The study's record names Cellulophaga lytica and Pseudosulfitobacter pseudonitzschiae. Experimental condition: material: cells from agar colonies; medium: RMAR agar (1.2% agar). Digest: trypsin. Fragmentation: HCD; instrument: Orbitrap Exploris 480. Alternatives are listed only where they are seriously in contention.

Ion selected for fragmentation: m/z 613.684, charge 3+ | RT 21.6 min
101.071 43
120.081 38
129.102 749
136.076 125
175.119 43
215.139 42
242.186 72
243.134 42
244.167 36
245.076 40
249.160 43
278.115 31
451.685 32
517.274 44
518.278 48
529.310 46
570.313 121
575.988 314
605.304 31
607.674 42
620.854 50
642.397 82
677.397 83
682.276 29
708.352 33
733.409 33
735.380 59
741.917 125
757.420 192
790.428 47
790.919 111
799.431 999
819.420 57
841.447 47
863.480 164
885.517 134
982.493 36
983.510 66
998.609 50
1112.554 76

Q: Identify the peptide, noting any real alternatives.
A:
#1 LKDELNQLKDIERPK	confident

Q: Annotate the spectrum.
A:
- y(2), 244.167
- y(4), 529.310
- y(5), 642.397
- y(6), 757.420
- y(7), 885.517
- y(8), 998.609
- y(10)(2+), 620.854
- y(11)(2+), 677.397
- y(12)(2+), 741.917
- y(13)(2+), 799.431
- y(14)(2+), 863.480
- y(14)(3+), 575.988
- b(2), 242.186
- b(7), 841.447
- y(1)-H2O, 129.102
- y(12)-NH3(2+), 733.409
- y(13)-H2O(2+), 790.428
- y(13)-NH3(2+), 790.919
- p-H2O(3+), 607.674
- EL-CO internal, 215.139
- EL internal, 243.134
- DE internal, 245.076
- imm(Q), 101.071